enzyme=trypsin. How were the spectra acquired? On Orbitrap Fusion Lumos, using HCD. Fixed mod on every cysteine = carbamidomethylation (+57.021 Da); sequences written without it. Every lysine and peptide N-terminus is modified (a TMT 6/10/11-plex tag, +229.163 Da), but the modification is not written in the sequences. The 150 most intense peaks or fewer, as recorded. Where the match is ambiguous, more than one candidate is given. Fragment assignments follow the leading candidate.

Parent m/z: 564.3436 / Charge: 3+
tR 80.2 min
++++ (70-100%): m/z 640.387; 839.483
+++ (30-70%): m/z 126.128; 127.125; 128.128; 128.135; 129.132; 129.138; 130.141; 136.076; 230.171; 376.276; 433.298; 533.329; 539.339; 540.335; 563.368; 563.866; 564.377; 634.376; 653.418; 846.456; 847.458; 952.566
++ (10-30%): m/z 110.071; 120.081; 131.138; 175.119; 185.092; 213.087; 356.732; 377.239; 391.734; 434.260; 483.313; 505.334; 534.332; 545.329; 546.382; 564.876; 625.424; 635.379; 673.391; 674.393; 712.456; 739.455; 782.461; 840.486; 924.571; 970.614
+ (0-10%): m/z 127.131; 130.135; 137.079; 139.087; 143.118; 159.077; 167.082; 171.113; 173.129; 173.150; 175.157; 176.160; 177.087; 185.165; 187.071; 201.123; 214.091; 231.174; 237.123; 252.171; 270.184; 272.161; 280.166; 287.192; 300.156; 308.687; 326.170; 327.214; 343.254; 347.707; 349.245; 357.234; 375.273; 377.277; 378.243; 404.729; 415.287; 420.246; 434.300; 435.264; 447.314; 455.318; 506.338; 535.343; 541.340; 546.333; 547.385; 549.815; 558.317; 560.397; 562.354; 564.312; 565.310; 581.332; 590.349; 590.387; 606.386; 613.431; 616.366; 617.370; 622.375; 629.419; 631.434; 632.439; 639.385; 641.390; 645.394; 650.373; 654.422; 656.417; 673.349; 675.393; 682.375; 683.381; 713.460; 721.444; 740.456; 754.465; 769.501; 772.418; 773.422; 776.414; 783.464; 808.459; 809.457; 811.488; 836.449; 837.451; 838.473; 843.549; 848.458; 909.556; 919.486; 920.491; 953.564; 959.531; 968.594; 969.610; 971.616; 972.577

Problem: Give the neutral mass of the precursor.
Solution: The expression (m/z − 1.00728) × 3 evaluates to 1690.009 Da.

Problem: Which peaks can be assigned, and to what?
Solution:
376.276 y1
539.339 y2
640.387 y3
739.455 y4
909.556 y6
287.192 b1
483.313 b3
540.335 b4
653.418 b5
782.461 b6
839.483 b7
952.566 b8
622.375 y3-H2O
721.444 y4-H2O
645.394 y10-H2O^2+
455.318 a3
625.424 a5
754.465 a6
811.488 a7
924.571 a8
143.118 GL-CO internal
159.077 EG-CO internal
171.113 GL internal
173.129 VT-CO internal
187.071 EG internal
201.123 VT internal
270.184 VGL internal
300.156 GLE internal
136.076 Y immonium
230.171 cleaved tag
126.128 reporter ion
127.125 reporter ion
127.131 reporter ion
128.128 reporter ion
128.135 reporter ion
129.132 reporter ion
129.138 reporter ion
130.135 reporter ion
130.141 reporter ion
131.138 reporter ion
137.079 Y immonium isotope
231.174 cleaved tag isotope
377.277 y1 isotope
541.340 b4 isotope
641.390 y3 isotope
654.422 b5 isotope
740.456 y4 isotope
783.464 b6 isotope
840.486 b7 isotope
953.564 b8 isotope

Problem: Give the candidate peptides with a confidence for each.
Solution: GPVGLEGLVTYK - 0.99

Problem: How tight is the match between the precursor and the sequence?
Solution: m/z calculated: 564.3430. Resulting error: +1.1 ppm.

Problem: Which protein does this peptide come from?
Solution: Gamma-glutamyl phosphate reductase (proA, Q31KX4), residues 394 to 405.

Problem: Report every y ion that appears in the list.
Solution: y1, y2, y3, y4 and y6.

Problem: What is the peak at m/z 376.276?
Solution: At m/z 376.276 the ion is y1, which denotes the last residue (K), charge 1+.